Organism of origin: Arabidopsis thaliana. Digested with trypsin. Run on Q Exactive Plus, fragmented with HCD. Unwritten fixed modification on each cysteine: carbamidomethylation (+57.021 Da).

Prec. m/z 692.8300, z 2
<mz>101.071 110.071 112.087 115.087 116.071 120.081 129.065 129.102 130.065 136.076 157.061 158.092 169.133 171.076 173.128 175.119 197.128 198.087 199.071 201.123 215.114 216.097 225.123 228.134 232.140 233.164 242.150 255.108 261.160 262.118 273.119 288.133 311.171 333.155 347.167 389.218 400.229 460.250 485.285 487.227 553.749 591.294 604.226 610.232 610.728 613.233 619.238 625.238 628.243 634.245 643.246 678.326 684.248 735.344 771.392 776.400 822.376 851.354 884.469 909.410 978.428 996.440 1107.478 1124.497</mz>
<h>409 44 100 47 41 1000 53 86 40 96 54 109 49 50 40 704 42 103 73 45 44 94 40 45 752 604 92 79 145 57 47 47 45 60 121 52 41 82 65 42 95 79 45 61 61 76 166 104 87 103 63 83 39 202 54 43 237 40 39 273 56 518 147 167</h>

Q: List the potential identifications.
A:
* FLQSSSGSMLDGR, 99%

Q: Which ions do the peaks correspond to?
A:
m/z 175.119: y1
m/z 232.140: y2
m/z 347.167: y3
m/z 460.250: y4
m/z 591.294: y5
m/z 678.326: y6
m/z 735.344: y7
m/z 822.376: y8
m/z 909.410: y9
m/z 996.440: y10
m/z 1124.497: y11
m/z 261.160: b2
m/z 389.218: b3
m/z 158.092: y1-NH3
m/z 215.114: y2-NH3
m/z 978.428: y10-H2O
m/z 1107.478: y11-NH3
m/z 553.749: y11-H2O^2
m/z 233.164: a2
m/z 198.087: internal QS-H2O
m/z 216.097: internal QS
m/z 242.150: internal LQ
m/z 101.071: imm. Q
m/z 112.087: imm. R-NH3
m/z 120.081: imm. F